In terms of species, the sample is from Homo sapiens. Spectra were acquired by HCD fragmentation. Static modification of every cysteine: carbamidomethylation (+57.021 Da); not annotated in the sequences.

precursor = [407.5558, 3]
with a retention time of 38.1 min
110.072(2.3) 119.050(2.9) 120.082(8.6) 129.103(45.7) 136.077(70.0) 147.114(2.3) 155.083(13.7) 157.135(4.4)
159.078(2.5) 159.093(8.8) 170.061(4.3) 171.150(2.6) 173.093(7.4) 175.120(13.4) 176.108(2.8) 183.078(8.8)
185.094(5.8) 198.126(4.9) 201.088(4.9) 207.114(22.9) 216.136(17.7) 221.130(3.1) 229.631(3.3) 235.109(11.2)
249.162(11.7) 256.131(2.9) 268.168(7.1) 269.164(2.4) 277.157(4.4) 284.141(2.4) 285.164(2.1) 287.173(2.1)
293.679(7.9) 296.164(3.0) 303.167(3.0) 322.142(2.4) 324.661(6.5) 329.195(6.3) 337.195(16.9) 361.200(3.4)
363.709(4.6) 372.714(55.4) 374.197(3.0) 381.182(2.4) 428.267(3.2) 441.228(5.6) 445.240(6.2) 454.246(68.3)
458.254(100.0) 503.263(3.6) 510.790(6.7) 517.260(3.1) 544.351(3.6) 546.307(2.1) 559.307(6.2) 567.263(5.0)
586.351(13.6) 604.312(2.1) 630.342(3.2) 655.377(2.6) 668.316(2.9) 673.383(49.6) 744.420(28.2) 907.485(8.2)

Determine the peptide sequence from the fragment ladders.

Precursor (3+) at m/z 407.5558: neutral mass 1219.646 Da.

Series: y; read from: C-terminus; start: water plus a proton (19.018):
y1 175.120: +156.102 = R
y2 361.200: +186.080 = W
y3 458.254: +97.054 = P
y4 586.351: +128.097 = K
y5 673.383: +87.032 = S
y6 744.420: +71.037 = A
y7 907.485: +163.065 = Y
The last y ion falls 313.17 short of MH+, which corresponds to residues not identified by this step

Together the steps give <gap 313.17>YASKPWR, with each open stretch written as its mass.

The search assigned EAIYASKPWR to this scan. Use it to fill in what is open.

EAI accounts for the 313.17 gap (calc. 313.164).
Calculated mass 1219.635 Da; observed 1219.646 Da.

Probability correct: 0.99
Interpreted peaks:
- 136.077: imm(Y)
- 159.078: AS internal
- 159.093: imm(W)
- 173.093: a2+
- 175.120: y1+
- 183.078: b2-H2O+
- 198.126: SK-H2O internal
- 201.088: b2+
- 207.114: YA-CO internal
- 216.136: SK internal
- 229.631: y3++
- 235.109: YA internal
- 249.162: IY-CO internal
- 269.164: ASK-H2O internal
- 277.157: IY internal
- 284.141: PW internal
- 285.164: y4-NH3++
- 287.173: ASK internal
- 293.679: y4++
- 296.164: b3-H2O+
- 303.167: y7+++
- 322.142: YAS internal
- 337.195: y5++
- 361.200: y2+
- 363.709: y6-H2O++
- 372.714: y6++
- 441.228: y3-NH3+
- 445.240: y7-H2O++
- 454.246: y7++
- 458.254: y3+
- 510.790: y8++
- 546.307: y9++
- 586.351: y4+
- 655.377: y5-H2O+
- 673.383: y5+
- 744.420: y6+
- 907.485: y7+